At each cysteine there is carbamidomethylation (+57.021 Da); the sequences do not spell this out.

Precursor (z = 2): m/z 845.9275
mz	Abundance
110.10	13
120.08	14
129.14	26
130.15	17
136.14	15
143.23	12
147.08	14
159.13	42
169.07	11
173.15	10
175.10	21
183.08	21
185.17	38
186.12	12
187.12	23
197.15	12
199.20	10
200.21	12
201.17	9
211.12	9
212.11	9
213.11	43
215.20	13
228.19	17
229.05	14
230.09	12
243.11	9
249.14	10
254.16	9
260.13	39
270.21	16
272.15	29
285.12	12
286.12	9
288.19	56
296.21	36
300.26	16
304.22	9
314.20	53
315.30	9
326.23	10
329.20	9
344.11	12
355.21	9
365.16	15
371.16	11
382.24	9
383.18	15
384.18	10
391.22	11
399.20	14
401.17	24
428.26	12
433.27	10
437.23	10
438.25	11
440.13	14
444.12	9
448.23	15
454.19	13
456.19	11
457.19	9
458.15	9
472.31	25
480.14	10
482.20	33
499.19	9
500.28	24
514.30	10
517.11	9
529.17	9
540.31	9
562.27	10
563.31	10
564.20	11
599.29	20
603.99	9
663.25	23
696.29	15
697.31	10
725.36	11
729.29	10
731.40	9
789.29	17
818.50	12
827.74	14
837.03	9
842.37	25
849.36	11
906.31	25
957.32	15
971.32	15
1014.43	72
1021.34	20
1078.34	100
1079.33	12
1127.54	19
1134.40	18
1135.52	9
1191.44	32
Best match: VITWIGN(deam)GADVLM(ox)ER
How sure: 98%
Molecular formula: C74H119N19O24S
Precursor mass error: +0.5 ppm
Explained intensity: 35%
Cleavages seen: 11 of 14
Stretches of unproven order: V1-I2, A9-D10, L12-M13
Interpreted peaks: 159.13 (immonium W), 175.10 (y1), 185.17 (a2), 213.11 (b2), 296.21 (b3-H2O), 304.22 (y2), 314.20 (b3), 472.31 (a4), 482.20 (b4-H2O), 500.28 (b4), 564.20 (y4), 663.25 (y5), 837.03 (prec-H2O^2), 842.37 (b8), 849.36 (y7), 906.31 (y8), 1021.34 (y9), 1078.34 (y10), 1079.33 (y10 iso1), 1127.54 (b11), 1191.44 (y11)

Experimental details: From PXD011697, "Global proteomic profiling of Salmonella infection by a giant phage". The sample material stems from Salmonella phage SPN3US. The sample: material: cells; medium: M9CA medium with glucose. Proteins were digested with trypsin. Source instrument: Orbitrap Fusion Lumos. Fragments were measured at unit resolution, so match them within 0.5 m/z.